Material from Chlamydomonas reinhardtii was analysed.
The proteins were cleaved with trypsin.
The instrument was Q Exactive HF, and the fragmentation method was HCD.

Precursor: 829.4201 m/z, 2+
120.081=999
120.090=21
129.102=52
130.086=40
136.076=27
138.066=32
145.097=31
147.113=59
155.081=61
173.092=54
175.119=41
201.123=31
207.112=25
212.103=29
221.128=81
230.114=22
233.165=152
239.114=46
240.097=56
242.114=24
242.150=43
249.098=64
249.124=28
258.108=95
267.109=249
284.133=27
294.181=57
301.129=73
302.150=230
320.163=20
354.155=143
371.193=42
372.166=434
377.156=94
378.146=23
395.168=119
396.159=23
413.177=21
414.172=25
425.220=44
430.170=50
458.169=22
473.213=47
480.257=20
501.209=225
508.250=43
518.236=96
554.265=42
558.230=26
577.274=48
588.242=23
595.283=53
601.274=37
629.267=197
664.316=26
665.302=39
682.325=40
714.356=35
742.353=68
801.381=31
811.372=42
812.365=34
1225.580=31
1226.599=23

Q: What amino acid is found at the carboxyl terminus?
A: Lysine, K.

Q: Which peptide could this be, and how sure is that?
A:
- ATFIGNSTAIQEMFK (confidence 99%)

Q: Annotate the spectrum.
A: imm(F) (120.081) | y1-H2O (129.102) | y1-NH3 (130.086) | a2 (145.097) | y1 (147.113) | b2-H2O (155.081) | b2 (173.092) | y2 (294.181) | b3-H2O (302.150) | b3 (320.163) | IQE internal (371.193) | y3 (425.220) | y4 (554.265) | y5-H2O (664.316) | y5-NH3 (665.302) | y5 (682.325) | y11 (1225.580)

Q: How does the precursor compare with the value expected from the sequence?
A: We calculate m/z 829.4163, so the error is +4.5 ppm.

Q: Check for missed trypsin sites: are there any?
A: Zero.